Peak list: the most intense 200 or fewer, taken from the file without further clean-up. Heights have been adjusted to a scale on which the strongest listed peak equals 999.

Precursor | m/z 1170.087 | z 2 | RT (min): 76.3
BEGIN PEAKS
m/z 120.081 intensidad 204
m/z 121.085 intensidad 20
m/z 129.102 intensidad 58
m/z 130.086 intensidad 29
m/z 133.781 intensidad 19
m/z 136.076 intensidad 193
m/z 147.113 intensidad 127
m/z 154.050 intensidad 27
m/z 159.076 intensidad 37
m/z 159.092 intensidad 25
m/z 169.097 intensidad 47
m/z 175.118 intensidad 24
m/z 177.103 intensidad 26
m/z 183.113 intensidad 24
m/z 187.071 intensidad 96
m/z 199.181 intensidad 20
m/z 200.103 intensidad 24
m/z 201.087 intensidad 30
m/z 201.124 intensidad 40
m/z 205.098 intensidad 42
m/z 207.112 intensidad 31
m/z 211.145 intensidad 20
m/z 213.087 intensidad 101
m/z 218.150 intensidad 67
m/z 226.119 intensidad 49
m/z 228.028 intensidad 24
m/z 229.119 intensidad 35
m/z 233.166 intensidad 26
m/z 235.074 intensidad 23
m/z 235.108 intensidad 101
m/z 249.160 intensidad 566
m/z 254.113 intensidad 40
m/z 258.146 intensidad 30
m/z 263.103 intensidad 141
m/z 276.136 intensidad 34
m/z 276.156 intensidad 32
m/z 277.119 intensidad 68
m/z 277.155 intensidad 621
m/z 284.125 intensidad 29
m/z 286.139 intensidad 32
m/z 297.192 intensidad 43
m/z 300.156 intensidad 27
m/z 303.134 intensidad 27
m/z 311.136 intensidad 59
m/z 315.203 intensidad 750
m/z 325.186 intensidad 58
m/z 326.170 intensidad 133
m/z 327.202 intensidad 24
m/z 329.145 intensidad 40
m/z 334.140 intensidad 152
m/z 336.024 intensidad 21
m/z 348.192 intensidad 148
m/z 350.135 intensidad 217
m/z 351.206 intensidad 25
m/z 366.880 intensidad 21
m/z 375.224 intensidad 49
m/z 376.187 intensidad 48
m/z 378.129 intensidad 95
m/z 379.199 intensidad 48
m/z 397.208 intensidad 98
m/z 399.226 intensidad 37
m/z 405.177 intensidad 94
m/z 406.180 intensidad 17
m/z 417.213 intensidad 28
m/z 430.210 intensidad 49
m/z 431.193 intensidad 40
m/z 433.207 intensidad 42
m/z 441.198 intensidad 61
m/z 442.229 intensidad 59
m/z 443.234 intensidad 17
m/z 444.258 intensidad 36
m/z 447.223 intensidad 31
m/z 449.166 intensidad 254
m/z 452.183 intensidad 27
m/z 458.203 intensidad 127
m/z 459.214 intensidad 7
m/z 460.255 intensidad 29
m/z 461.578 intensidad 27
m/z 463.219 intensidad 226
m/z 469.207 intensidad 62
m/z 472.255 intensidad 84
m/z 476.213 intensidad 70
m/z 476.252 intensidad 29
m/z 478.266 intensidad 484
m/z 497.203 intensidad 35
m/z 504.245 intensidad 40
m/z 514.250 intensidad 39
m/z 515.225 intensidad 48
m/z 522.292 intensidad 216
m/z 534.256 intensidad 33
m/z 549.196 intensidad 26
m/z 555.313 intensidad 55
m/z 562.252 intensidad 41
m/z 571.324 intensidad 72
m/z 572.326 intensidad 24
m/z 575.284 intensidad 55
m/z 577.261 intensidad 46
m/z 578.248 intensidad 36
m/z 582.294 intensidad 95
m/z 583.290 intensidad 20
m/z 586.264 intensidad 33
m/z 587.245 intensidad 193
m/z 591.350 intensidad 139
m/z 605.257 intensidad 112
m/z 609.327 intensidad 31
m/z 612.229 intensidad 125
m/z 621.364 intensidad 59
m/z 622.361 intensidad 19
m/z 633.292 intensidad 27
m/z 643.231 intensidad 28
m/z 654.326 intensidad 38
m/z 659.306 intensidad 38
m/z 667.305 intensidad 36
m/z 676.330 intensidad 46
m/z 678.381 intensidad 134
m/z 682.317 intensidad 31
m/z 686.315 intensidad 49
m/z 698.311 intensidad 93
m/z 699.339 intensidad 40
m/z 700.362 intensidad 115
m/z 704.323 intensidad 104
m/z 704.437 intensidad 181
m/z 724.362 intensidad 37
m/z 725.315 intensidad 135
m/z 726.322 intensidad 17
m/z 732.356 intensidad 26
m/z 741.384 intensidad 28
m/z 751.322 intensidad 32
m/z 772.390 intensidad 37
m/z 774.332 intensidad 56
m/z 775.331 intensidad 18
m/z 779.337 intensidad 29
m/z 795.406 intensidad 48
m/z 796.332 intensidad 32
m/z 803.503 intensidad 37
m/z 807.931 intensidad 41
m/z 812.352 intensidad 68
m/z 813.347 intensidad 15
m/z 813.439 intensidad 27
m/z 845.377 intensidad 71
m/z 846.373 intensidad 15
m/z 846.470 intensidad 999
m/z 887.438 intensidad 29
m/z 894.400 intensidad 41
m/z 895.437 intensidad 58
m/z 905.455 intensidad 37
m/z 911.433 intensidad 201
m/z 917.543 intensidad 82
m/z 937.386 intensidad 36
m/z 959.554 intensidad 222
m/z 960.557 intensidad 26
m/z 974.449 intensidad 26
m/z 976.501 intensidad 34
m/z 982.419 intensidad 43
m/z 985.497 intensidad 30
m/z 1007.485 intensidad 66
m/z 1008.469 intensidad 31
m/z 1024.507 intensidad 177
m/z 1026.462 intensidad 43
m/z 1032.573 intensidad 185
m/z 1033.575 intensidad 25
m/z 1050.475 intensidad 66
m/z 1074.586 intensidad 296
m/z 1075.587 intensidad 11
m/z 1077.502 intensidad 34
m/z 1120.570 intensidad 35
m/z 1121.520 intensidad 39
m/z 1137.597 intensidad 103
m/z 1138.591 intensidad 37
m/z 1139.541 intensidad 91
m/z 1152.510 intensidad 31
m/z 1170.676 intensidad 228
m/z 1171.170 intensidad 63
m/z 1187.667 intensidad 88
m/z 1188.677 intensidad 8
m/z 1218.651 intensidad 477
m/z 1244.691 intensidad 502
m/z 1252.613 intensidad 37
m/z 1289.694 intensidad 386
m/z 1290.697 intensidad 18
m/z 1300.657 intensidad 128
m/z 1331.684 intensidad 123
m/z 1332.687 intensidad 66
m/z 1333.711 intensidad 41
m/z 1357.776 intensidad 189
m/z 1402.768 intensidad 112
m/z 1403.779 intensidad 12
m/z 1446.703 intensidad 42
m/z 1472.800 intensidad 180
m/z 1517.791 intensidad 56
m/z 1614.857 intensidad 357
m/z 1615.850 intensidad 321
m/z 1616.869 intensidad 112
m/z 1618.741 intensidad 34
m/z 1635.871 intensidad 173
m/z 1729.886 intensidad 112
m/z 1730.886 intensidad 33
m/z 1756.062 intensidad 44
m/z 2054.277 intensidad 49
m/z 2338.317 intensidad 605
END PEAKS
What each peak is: 147.113 (y1); 218.150 (y2); 315.203 (y3); 478.266 (y4); 591.350 (y5); 704.437 (y6); 803.503 (y7); 917.543 (y8); 1032.573 (y9); 1218.651 (y10); 1289.694 (y11); 1402.768 (y12); 1517.791 (y13); 1614.857 (y14); 807.931 (y14++); 1729.886 (y15); 277.155 (b2); 348.192 (b3); 463.219 (b4); 725.315 (b6); 937.386 (b8); 1050.475 (b9); 1121.520 (b10); 129.102 (y1-H2O); 130.086 (y1-NH3); 201.124 (y2-NH3); 297.192 (y3-H2O); 460.255 (y4-H2O); 249.160 (a2); 300.156 (internal DLA); 326.170 (internal PDL); 327.202 (internal NVL); 329.145 (internal DNV); 334.140 (internal ADF); 350.135 (internal YAD); 378.129 (internal DFD); 397.208 (internal PDLA); 441.198 (internal DPDL); 442.229 (internal DNVL); 449.166 (internal ADFD); 497.203 (internal YADF); 515.225 (internal WDNV); 583.290 (internal PDLAW); 698.311 (internal PDLAWD); 120.081 (imm(F)); 136.076 (imm(Y)); 159.092 (imm(W)); 121.085 (imm(F) isotope); 443.234 (internal DNVL isotope); 726.322 (b6 isotope); 1033.575 (y9 isotope); 1290.697 (y11 isotope); 1403.779 (y12 isotope); 1615.850 (y14 isotope); 1730.886 (y15 isotope)
Match: LYADFDPDLAWDNVLLYPAK [99%]
Modified residues: none
Chemical formula: C112H159N23O32
Calculated mass: 2338.1522 Da
Bonds covered: 18 of 19
Measured neutral mass: 2338.159 Da
Order not shown by the fragments: L1-Y2

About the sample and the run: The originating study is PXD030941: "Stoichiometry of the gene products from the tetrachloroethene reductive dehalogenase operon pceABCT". Proteolysis: trypsin. Acquisition was done on Orbitrap Exploris 480.